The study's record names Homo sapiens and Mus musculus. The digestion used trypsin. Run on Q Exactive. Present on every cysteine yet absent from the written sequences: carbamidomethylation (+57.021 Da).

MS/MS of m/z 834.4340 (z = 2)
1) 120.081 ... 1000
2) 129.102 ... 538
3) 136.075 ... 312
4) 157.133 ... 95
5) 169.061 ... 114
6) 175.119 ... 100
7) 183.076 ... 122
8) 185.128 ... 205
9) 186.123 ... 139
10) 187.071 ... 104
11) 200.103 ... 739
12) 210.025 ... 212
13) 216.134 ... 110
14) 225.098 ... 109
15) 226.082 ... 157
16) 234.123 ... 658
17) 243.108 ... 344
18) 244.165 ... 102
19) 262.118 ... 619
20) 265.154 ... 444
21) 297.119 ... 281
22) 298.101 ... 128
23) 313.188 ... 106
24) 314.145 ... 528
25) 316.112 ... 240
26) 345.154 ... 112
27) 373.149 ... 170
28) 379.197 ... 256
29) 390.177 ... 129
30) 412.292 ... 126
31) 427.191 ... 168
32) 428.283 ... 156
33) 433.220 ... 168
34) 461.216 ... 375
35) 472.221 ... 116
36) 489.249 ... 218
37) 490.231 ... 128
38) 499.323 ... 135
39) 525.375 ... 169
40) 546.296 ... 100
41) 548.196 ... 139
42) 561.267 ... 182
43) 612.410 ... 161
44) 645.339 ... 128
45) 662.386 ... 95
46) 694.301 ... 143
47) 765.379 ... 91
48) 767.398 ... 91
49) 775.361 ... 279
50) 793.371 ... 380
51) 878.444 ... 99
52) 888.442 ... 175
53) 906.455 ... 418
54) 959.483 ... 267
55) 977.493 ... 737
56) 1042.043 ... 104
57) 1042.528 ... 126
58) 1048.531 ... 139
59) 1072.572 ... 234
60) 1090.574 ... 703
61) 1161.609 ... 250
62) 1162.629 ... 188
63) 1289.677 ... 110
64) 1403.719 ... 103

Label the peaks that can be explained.
120.081 [imm F] | 200.103 [int AQ] | 977.493 [b9] | 1090.574 [b10] | 234.123 [int NF-CO] | 262.118 [int NF] | 314.145 [int AQN] | 265.154 [y2] | 906.455 [b8] | 793.371 [b7] | 461.216 [int AQNF] | 243.108 [int QN] | 136.075 [imm Y] | 775.361 [b7-H2O] | 959.483 [b9-H2O] | 379.197 [y3] | 1161.609 [b11] | 316.112 [b3] | 1072.572 [b10-H2O] | 489.249 [b9++] | 185.128 [int LA] | 561.267 [y5-NH3] | 888.442 [b8-H2O] | 428.283 [int SKVL] | 694.301 [b6] | 548.196 [b5-H2O] | 390.177 [int QNF] | 298.101 [b3-H2O] | 490.231 [y4-NH3] | 645.339 [b12++] | 412.292 [int KVLA] | 169.061 [b2-H2O] | 1289.677 [b12] | 216.134 [int SK] | 313.188 [int IAQ] | 187.071 [b2] | 1403.719 [b13] | 157.133 [int LA-CO] | 765.379 [a7]

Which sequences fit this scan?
{"EGEYSKVLAIAQNFV": "99%"}

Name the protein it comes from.
Large ribosomal subunit protein uL14m (MRPL14, Q6P1L8, Homo sapiens), residues 131 to 145; it is shared, with other genes numbering 1.

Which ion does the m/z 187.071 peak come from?
m/z 187.071 is due to b2, that is, the first 2 residues (EG), charge 1+.